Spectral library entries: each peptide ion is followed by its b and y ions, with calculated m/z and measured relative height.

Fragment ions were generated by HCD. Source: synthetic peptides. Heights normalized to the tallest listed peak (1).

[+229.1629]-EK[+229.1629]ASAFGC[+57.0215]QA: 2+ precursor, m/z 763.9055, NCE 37
655.352, 1.00 = b8²⁺;
473.292, 0.97 = b5²⁺;
546.826, 0.88 = b6²⁺;
575.337, 0.77 = b7²⁺;
719.382, 0.75 = b9²⁺;
945.577, 0.31 = b5;
218.114, 0.25 = y2;
1149.667, 0.24 = b7;
874.540, 0.23 = b4;
359.213, 0.21 = b1;
1092.645, 0.20 = b6;
378.144, 0.16 = y3;
716.471, 0.16 = b2;
787.508, 0.16 = b3;
1309.698, 0.09 = b8;
1168.598, 0.07 = y9;
582.234, 0.04 = y5;
435.166, 0.03 = y4

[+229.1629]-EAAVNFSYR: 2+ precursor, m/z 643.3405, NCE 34
175.119, 1.00 = y1;
714.398, 0.93 = b5;
359.213, 0.70 = b1;
927.468, 0.67 = y8;
501.287, 0.60 = b3;
425.214, 0.54 = y3;
948.499, 0.51 = b7;
600.355, 0.50 = b4;
430.250, 0.35 = b2;
861.467, 0.35 = b6;
856.431, 0.23 = y7;
1111.562, 0.22 = b8;
785.394, 0.21 = y6;
686.326, 0.16 = y5;
338.182, 0.13 = y2

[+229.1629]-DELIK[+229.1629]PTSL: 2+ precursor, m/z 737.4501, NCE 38
529.337, 1.00 = b5²⁺;
587.324, 0.55 = b3;
474.240, 0.52 = b2;
345.197, 0.43 = b1;
700.408, 0.39 = b4;
774.492, 0.27 = y5;
628.387, 0.17 = b7²⁺;
417.234, 0.16 = y4;
671.903, 0.13 = b8²⁺;
887.576, 0.08 = y6;
1000.660, 0.06 = y7;
1129.703, 0.06 = y8;
1057.666, 0.05 = b5;
219.134, 0.04 = y2;
577.863, 0.04 = b6²⁺;
320.182, 0.03 = y3

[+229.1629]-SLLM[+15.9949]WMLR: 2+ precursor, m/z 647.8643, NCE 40
175.119, 1.00 = y1;
543.370, 0.80 = b3;
430.286, 0.59 = b2;
317.202, 0.45 = b1;
690.406, 0.36 = b4;
605.323, 0.17 = y4;
288.203, 0.12 = y2;
876.485, 0.12 = b5;
419.243, 0.10 = y3;
1007.526, 0.05 = b6;
978.526, 0.02 = y7;
1120.610, 0.02 = b7

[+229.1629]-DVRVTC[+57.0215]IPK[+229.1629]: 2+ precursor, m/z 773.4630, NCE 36
601.368, 1.00 = y8²⁺;
473.328, 0.23 = y2;
376.276, 0.10 = y1;
345.197, 0.04 = b1;
847.491, 0.04 = y5;
946.559, 0.03 = y6;
1073.598, 0.03 = b7;
1201.729, 0.03 = y8;
551.834, 0.02 = y7²⁺;
586.413, 0.02 = y3;
600.367, 0.02 = b3;
746.443, 0.02 = y4;
960.513, 0.02 = b6;
1170.650, 0.01 = b8

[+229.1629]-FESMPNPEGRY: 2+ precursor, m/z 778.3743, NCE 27
724.354, 1.00 = b4;
395.204, 0.82 = y3;
935.449, 0.79 = b6;
832.395, 0.75 = y7;
1161.545, 0.64 = b8;
687.837, 0.61 = b10²⁺;
506.281, 0.56 = b2;
1050.467, 0.50 = y9;
1179.510, 0.41 = y10;
593.313, 0.35 = b3;
377.239, 0.26 = b1;
621.299, 0.21 = y5;
963.435, 0.14 = y8;
182.081, 0.07 = y1;
1218.566, 0.06 = b9;
735.342, 0.05 = y6

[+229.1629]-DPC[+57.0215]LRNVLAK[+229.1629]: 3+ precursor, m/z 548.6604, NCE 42
650.392, 1.00 = y9²⁺;
345.197, 0.84 = b1;
447.313, 0.39 = y2;
560.397, 0.28 = y3;
376.276, 0.24 = y1;
602.281, 0.23 = b3;
436.237, 0.09 = b5²⁺;
659.465, 0.09 = y4;
715.365, 0.08 = b4;
773.508, 0.08 = y5;
493.258, 0.07 = b6²⁺;
599.334, 0.05 = b8²⁺;
542.792, 0.04 = b7²⁺;
442.250, 0.03 = b2;
521.850, 0.03 = y7²⁺;
634.853, 0.03 = b9²⁺;
465.308, 0.02 = y6²⁺;
601.866, 0.02 = y8²⁺